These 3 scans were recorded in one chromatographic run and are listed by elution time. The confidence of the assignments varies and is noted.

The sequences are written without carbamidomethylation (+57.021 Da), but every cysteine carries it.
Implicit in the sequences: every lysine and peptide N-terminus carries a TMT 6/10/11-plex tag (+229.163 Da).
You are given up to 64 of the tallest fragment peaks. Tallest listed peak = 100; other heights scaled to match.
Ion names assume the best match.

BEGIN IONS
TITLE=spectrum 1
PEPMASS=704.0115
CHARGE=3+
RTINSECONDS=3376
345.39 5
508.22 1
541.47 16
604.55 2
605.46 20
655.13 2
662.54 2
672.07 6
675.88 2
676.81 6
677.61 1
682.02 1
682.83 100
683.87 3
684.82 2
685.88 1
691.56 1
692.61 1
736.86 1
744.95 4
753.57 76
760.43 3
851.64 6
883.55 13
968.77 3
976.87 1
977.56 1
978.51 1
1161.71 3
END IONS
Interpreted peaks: 753.57 is y13++, 605.46 is b3+, 883.55 is b13++, 345.39 is y3+, 760.43 is y6+, 968.77 is b15++
Candidate: IM(ox)DPNIVGNEHYDVAR plus a sodium ion in place of a proton (+21.982 Da), site not determined
Probability: 40%
Lower-ranked matches: none close

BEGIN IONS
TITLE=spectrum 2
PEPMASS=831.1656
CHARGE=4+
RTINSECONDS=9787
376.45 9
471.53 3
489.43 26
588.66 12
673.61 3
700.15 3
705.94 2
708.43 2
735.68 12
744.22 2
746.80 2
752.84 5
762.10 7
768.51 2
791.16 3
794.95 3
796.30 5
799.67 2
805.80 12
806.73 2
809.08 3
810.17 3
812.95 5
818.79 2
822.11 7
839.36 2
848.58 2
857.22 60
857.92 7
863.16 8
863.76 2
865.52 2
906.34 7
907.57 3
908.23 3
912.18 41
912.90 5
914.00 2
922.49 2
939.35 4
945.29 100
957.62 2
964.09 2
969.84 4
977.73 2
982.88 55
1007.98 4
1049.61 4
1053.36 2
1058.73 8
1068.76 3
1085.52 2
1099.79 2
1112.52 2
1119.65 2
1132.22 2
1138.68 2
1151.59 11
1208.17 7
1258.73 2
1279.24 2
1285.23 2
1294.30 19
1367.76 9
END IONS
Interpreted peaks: 945.29 is y23+++, 489.43 is b3+ or y2+, 1294.30 is b22++, 588.66 is y3+, 735.68 is y4+, 1151.59 is b19++, 376.45 is y1+, 1367.76 is b23++, 1058.73 is b18++, 1208.17 is b20++, 1049.61 is b18-H2O++, 1285.23 is b22-H2O++, 922.49 is b15++, 957.62 is b7+
Candidate: DGSYSAFGDQN(deam)GEREGNTWLTAFVLK
Probability: 90%
Lower-ranked matches: DGSYSAFGDQ(deam)NGEREGNTWLTAFVLK - 5%
Same sequence; the site is what is uncertain.
Monoisotopic mass: 3320.6355 Da
Precursor mass error: -0.7 ppm
Order not shown by the fragments: D1-S3, Y4-F7, G8-E15, G16-T18, T21-A22, V24-L25

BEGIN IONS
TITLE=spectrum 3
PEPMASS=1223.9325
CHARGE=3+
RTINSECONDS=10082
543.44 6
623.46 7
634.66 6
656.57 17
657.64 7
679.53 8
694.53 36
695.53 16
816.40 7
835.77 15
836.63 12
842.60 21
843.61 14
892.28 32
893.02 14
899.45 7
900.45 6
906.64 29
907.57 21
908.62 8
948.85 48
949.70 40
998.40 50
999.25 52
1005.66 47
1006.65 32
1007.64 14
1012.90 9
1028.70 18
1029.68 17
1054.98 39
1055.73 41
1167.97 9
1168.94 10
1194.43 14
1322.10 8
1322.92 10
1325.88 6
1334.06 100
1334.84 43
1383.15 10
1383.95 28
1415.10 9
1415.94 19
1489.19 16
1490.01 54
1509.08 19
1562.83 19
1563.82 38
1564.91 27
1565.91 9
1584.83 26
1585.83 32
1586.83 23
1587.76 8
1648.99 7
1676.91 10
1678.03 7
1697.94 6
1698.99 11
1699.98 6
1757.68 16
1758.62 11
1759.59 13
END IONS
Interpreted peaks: 1005.66 is y7+, 694.53 is y4+, 1006.65 is y7+ isotope, 1585.83 is y12+ isotope, 906.64 is y6+, 1584.83 is y12+, 907.57 is y6+ isotope, 842.60 is b5+, 1028.70 is b7+, 656.57 is b4+, 695.53 is y4+ isotope, 1489.19 is b25++, 843.61 is b5+ isotope, 1383.15 is b23++, 1415.10 is y24++, 1167.97 is b19++, 1322.10 is y22++, 657.64 is b4+ isotope, 623.46 is y3+, 1697.94 is y13+, 543.44 is b3+
Candidate: AQNLWGESTCAAELLVLPEDTDVPDASCK with a sodium ion in place of a proton (+21.982 Da); the site is not settled
Probability: 40%
Lower-ranked matches: none close

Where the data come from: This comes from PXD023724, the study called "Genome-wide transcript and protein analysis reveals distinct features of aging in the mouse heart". In terms of species, the sample is from Mus musculus. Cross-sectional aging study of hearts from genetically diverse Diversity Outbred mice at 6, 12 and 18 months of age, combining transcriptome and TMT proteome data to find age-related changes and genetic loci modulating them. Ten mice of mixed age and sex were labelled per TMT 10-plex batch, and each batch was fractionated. Sample details: strain: Diversity Outbred; material: heart; mixed in run: 10 mice of ages 6, 12 and 18 months, both sexes. Protein digestion was performed with trypsin. Instrument used: Orbitrap Fusion. Fragmentation used: CID. Expect fragment mass errors of up to 0.5 m/z.